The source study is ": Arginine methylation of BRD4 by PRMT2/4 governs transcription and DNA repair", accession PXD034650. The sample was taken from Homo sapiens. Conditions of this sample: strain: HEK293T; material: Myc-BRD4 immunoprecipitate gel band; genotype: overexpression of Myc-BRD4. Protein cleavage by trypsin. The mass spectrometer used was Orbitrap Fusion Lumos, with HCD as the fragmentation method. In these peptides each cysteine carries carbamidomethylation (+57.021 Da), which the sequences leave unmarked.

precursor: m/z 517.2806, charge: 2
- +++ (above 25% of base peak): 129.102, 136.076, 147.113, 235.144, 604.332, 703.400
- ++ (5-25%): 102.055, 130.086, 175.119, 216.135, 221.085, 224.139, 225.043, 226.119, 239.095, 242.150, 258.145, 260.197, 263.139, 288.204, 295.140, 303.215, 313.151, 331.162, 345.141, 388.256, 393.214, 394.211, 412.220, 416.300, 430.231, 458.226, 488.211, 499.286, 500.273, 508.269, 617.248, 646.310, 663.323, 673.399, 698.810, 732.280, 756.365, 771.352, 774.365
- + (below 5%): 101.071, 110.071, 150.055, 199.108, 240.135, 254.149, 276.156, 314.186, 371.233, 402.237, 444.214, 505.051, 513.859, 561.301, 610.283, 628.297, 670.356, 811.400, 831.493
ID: (fo)-SSKVSEQLK
Confidence: medium
Alternatives: SS(fo)KVSEQLK (very low); S(fo)SKVSEQLK (very low)
The fragments leave the site open.
Precursor neutral mass: 1032.547 Da
Assignments, assuming the first:
101.071,immonium Q
102.055,immonium E
129.102,y1-H2O
130.086,y1-NH3
147.113,y1
260.197,y2
313.151,b3-H2O
331.162,b3
345.141,SEQ internal
371.233,y3-NH3
388.256,y3
402.237,a4
412.220,b4-H2O
430.231,b4
458.226,SEQL internal
499.286,y4-H2O
500.273,y4-NH3
604.332,y5
628.297,b6-H2O
646.310,b6
703.400,y6
774.365,b7
831.493,y7